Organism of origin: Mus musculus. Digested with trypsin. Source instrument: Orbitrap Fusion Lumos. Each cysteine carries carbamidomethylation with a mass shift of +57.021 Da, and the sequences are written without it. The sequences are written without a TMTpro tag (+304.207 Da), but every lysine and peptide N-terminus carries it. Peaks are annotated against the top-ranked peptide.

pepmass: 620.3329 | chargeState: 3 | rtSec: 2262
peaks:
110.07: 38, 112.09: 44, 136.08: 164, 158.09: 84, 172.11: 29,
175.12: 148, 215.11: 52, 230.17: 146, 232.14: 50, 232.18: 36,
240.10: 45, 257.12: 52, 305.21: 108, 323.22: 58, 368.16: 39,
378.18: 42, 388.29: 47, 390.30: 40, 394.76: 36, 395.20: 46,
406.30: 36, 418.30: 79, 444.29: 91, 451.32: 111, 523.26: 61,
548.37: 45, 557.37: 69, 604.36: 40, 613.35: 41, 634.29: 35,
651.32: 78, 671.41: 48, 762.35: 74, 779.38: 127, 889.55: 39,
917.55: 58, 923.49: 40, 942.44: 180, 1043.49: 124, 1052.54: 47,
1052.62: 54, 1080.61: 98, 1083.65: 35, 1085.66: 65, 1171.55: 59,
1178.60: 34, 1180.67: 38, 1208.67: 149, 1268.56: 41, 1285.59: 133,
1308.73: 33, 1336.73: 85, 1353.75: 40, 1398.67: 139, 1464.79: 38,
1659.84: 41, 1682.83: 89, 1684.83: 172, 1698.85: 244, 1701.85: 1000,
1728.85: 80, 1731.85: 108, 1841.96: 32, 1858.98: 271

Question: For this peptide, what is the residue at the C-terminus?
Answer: Arginine, symbol R.

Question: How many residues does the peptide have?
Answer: 12 residues.

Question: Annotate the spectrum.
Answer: immonium R-NH3 = 112.09, immonium Y = 136.08, y1-NH3 = 158.09, y1 = 175.12, y2-NH3 = 215.11, y2 = 232.14, cleaved tag = 305.21, y3-NH3 = 378.18, y3 = 395.20, y4 = 523.26, b2-NH3 = 557.37, y5-NH3 = 634.29, y5 = 651.32, b3-NH3 = 671.41, y6-NH3 = 762.35, y6 = 779.38, a5 = 889.55, b5 = 917.55, y7 = 942.44, y8 = 1043.49, a6 = 1052.62, b6 = 1080.61, y9 = 1171.55, a7 = 1180.67, b7 = 1208.67, y10-NH3 = 1268.56, y10 = 1285.59, a8 = 1308.73, b8 = 1336.73, y11 = 1398.67, b9 = 1464.79, parent = 1858.98

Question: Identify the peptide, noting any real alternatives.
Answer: {"RINQTYQQQYGR": "99%"}